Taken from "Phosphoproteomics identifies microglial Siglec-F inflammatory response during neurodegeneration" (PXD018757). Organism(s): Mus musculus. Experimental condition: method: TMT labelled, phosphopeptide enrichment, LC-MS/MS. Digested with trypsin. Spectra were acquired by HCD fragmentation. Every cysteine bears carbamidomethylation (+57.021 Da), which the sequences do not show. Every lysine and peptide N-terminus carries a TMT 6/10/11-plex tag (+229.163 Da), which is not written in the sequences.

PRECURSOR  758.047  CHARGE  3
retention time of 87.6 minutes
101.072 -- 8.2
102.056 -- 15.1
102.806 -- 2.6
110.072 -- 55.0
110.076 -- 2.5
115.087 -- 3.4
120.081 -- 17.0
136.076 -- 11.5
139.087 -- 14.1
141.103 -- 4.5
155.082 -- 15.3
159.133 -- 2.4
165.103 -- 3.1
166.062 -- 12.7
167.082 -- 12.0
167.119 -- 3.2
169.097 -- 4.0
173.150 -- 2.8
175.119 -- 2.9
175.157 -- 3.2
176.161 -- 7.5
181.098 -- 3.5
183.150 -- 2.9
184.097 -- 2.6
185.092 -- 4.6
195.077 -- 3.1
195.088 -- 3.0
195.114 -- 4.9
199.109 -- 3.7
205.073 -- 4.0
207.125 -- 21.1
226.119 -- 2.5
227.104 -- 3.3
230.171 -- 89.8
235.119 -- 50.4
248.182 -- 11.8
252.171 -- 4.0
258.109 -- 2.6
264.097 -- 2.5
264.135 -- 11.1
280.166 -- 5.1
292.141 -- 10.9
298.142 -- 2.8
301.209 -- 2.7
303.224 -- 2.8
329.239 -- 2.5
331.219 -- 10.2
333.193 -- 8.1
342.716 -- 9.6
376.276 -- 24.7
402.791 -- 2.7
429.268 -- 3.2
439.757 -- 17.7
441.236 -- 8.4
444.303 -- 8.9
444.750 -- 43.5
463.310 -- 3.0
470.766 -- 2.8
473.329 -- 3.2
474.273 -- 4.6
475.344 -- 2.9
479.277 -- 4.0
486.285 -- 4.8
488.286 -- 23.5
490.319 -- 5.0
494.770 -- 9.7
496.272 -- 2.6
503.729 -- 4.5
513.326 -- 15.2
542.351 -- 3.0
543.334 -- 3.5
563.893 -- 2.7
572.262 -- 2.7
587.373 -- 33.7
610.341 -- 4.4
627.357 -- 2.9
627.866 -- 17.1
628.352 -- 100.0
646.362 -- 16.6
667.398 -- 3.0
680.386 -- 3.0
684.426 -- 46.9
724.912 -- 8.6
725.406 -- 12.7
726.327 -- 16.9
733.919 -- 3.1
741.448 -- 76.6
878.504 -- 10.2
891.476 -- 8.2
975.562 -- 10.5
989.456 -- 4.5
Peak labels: y1 (376.276) | y2 (490.319) | y3 (587.373) | y4 (684.426) | y4^2 (342.716) | y5 (741.448) | y6 (878.504) | y6^2 (439.757) | y7 (975.562) | y7^2 (488.286) | b1 (331.219) | b2 (444.303) | b4 (726.327) | y4-17 (667.398) | y10-98^2 (627.866) | y12-98^2 (724.912) | b3-98 (513.326) | b4-98 (628.352) | b5-98 (725.406) | b7-98 (989.456) | a1 (303.224) | internal GP (155.082) | internal PP-28 (167.119) | internal HG (195.088) | internal PP (195.114) | internal PH-28 (207.125) | internal PH (235.119) | internal PHG (292.141) | immonium H (110.072) | cleaved tag (230.171)
Plausible peptides:
* TLS(+79.97)DPPS(+79.97)PLPHGPPNK, confident, 99%
Bond coverage: 10 of 15 | Protein: Arf-GAP with SH3 domain, ANK repeat and PH domain-containing protein 1 (Asap1, Q9QWY8) | Taxon: Mus musculus | Neutral mass: 2271.119 Da | Residues whose order the peaks leave open: S3-D4, P5-L9